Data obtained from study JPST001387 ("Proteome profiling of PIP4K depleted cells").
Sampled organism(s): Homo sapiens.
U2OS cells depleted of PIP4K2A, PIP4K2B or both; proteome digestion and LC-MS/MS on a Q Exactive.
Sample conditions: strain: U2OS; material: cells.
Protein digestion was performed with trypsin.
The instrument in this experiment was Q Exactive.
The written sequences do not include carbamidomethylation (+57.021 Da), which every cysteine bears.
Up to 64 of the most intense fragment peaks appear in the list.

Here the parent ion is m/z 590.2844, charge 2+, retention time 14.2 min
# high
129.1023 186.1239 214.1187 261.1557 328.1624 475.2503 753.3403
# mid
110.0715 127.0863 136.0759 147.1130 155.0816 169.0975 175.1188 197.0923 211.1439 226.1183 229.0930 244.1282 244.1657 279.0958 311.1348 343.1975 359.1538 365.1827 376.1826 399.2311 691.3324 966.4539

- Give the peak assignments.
  147.1130 = y1+ | 261.1557 = y2+ | 376.1826 = y3+ | 475.2503 = y4+ | 753.3403 = y6+ | 966.4539 = y8+ | 214.1187 = b2+ | 328.1624 = b3+ | 129.1023 = y1-H2O+ | 244.1282 = y2-NH3+ | 359.1538 = y3-NH3+ | 197.0923 = b2-NH3+ | 311.1348 = b3-NH3+ | 186.1239 = a2+ | 229.0930 = NN internal | 279.0958 = YD internal | 136.0759 = imm. Y

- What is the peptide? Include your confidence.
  {"VNNVYDVDNK": "secure, 99%"}

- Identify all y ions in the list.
  y1, y2, y3, y4, y6 and y8.

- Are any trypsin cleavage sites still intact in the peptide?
  Count: 0.

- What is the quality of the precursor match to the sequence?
  Error in ppm: -2.1 (calculated m/z 590.2857).

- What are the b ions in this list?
  b2 and b3.